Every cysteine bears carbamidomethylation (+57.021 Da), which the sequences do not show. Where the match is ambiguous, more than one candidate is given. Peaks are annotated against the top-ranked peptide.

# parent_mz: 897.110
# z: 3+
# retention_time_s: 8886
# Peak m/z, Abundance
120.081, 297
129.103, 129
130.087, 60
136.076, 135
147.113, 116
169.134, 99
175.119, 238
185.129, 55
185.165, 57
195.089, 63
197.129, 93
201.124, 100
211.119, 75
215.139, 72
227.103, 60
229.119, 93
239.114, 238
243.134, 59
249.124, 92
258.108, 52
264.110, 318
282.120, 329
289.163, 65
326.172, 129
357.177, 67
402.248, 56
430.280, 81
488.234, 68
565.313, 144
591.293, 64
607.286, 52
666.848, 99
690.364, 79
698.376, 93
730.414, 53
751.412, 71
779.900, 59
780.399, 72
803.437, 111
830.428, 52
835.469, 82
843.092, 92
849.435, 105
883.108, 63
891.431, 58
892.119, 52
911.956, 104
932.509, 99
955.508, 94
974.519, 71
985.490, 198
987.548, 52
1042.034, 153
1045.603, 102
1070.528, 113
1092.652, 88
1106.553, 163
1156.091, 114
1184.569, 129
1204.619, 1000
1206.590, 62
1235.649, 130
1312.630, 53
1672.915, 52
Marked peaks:
1204.619	y_20²⁺
282.120	b_2
264.110	b_2-H2O
120.081	immonium F
175.119	y_1
985.490	y_16²⁺
1106.553	y_18²⁺
1042.034	y_17²⁺
136.076	immonium Y
1235.649	y_10
326.172	internal-PVE
1156.091	y_19²⁺
849.435	b_7-H2O
911.956	y_15²⁺
201.124	internal-VE-CO
666.848	y_11²⁺
169.134	internal-PV-CO
229.119	internal-VE
197.129	internal-PV
835.469	y_7
430.280	y_4
780.399	y_13²⁺ iso1
215.139	internal-EI-CO
227.103	internal-PE
779.900	y_13²⁺
243.134	internal-EI
891.431	precursor-NH3³⁺
185.129	internal-AI
607.286	b_5
830.428	y_14²⁺
Sequence: [+43.0058]-THPVEIFYTPEPERDYLEAAIR, probability 0.99
Modified residues: carbamylation on the N-terminus
Molecular formula: C122H181N31O38
Matched intensity: 62%
Backbone bonds with an ion: 13 of 21
Source protein: ATP-dependent RNA helicase DHX15 (DHX15, O43143)
Location: 316-337
Residues whose order the peaks leave open: T1-H2, P10-E11, E13-D15, Y16-E18, A19-I21

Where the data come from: Species sampled: Homo sapiens. Sample conditions: run type: fraction series; strain: HEK293; material: cells; dose: 250 µg peptide; fraction: 02. Cleavage enzyme: trypsin. These are HCD spectra.